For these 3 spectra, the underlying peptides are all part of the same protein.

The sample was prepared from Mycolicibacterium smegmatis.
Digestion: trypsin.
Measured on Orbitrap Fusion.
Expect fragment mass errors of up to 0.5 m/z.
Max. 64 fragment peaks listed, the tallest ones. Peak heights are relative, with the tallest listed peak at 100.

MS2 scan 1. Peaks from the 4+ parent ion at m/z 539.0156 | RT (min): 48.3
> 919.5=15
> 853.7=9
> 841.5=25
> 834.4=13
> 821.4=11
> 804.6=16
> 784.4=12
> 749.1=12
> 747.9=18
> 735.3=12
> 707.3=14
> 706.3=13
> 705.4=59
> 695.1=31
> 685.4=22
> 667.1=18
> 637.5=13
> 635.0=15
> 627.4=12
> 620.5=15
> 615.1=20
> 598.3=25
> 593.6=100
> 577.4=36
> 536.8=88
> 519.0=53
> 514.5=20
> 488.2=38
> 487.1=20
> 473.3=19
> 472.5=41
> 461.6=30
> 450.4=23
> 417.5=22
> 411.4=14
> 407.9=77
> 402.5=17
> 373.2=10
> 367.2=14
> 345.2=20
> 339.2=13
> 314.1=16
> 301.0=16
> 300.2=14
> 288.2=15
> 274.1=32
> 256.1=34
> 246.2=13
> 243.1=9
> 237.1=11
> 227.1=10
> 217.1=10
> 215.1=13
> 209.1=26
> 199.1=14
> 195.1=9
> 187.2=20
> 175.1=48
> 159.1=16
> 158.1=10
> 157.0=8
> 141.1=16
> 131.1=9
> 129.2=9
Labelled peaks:
- y_1 +R, 175.1
- y_2 +A, 246.2
- y_3 +V, 345.2
- y_7(2+), 407.9
- y_8(2+) +E, 472.5
- y_10(2+) +IE, 593.6
- y_11(2+) +M[Oxidation], 667.1
- y_15(3+), 577.4
- y_19(3+), 695.1
- b_2 +AS, 159.1
- b_4 +AH, 367.2
- b_8, 707.3
- b_9 +N, 821.4
- b_9(2+), 411.4
- y_1-NH3, 158.1
- b_2-H2O, 141.1
- a_2, 131.1
Peptide call: ASAHGGPENM[Oxidation]IEELRAEVAR (confidence 99%)

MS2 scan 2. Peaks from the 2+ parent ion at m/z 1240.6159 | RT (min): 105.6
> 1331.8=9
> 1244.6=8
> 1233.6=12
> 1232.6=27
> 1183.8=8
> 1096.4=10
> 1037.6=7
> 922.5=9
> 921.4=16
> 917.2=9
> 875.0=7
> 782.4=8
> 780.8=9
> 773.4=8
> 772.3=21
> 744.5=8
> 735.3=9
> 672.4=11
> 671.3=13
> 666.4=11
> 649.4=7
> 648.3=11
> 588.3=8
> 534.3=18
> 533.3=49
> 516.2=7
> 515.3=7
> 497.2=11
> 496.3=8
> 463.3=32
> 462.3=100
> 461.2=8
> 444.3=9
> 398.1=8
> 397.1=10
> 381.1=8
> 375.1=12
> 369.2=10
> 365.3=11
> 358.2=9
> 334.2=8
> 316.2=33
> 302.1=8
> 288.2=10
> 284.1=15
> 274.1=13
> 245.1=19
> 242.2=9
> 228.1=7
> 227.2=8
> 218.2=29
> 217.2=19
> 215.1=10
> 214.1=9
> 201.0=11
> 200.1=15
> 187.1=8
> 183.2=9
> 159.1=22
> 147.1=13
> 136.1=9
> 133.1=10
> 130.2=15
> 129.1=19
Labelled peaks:
- y_1 +K, 147.1
- y_2 +A, 218.2
- y_3 +F, 365.3
- y_4 +P, 462.3
- y_5 +A, 533.3
- y_6 +D, 648.3
- y_7 +S, 735.3
- y_8 +W, 921.4
- b_5, 671.3
- b_6 +T, 772.3
- b_10, 1232.6
- b_11 +V, 1331.8
- b_11(2+), 666.4
- b_15(2+), 917.2
- y_2-H2O, 200.1
- y_4-H2O, 444.3
- a_2, 242.2
- a_6, 744.5
- a_1 or y_1-H2O, 129.1
- imm W, 159.1
- y_4 M+1, 463.3
- y_5 M+1, 534.3
- b_6 M+1, 773.4
- y_8 M+1, 922.5
- b_10 M+1, 1233.6
Peptide call: RLSWQTPFTDVLDWSDAPFAK (confidence 99%)

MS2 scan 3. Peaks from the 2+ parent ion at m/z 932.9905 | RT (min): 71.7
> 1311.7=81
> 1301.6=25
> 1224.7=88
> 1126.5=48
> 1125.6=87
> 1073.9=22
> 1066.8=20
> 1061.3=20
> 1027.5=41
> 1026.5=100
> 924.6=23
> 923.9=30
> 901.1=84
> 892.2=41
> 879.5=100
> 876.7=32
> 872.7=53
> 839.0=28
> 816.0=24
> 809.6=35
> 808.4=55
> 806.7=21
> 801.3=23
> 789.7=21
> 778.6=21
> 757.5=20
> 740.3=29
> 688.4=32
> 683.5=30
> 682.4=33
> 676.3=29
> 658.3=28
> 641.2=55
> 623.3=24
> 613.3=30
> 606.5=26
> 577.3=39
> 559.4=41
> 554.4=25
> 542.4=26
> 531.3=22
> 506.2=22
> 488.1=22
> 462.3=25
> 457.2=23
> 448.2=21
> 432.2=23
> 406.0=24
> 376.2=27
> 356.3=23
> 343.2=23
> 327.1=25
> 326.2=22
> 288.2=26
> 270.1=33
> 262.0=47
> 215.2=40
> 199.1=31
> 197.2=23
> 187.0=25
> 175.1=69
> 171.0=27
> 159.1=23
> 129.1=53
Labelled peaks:
- y_1 +R, 175.1
- y_2 +L, 288.2
- y_8, 808.4
- y_9 +A, 879.5
- y_10 +F, 1026.5
- y_11 +V, 1125.6
- y_12 +V, 1224.7
- y_13 +S, 1311.7
- y_17(2+), 876.7
- b_2 +LG, 171.0
- b_3 +V, 270.1
- b_5 +M[Oxidation]H, 554.4
- b_6 +S, 641.2
- b_7 +V, 740.3
- y_16-H2O(2+), 839.0
- b_6-H2O, 623.3
- a_6, 613.3
- precursor-H2O(2+), 923.9
- y_10 M+1, 1027.5
- y_11 M+1, 1126.5
Peptide call: LGVM[Oxidation]HSVVFAGFSASALR (confidence 99%)

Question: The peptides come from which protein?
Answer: Acetyl-coenzyme A synthetase (acsA, A0R5G1).

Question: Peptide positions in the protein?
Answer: RLSWQTPFTDVLDWSDAPFAK (336-356), LGVMHSVVFAGFSASALR (444-461), ASAHGGPENMIEELRAEVAR (863-882).

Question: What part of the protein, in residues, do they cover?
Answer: Of the 940 residues in the protein, the peptides cover 59, or 6%.